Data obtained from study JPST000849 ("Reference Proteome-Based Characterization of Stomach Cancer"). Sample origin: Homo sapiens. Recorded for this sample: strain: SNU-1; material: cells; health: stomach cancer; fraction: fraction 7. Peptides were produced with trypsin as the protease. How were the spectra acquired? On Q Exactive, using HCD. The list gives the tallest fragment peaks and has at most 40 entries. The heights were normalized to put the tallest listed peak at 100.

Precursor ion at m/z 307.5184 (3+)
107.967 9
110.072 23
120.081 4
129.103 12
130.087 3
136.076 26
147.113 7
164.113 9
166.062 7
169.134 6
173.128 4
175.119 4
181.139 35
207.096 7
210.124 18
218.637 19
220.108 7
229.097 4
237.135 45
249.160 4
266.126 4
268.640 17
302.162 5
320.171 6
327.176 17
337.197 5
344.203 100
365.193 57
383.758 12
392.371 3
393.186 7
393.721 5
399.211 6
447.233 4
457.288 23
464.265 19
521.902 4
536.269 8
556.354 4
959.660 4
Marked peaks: y2 = 344.20, b3 = 365.19, b2 = 237.14, y1 = 181.14, imm(Y) = 136.08, y3 = 457.29, imm(H) = 110.07, b4 = 464.27, y2-NH3 = 327.18, y1-NH3 = 164.11, a3 = 337.20, int(HQ) = 266.13, b4-NH3 = 447.23, y4 = 556.35
Proposed peptide: VHQVLYR[+6.0201]
Assignment confidence: high
Other possibilities: none
Modified residues: a heavy SILAC label on R7
Chemical formula: C36[13C]6H67N13O10
Calculated mass: 919.5335 Da
Precursor mass error: -0.2 ppm
Share of listed intensity explained: 66%
Bonds covered: 5 of 6
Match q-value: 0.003
Species: Homo sapiens
Order not fixed by the main ion series: V1-H2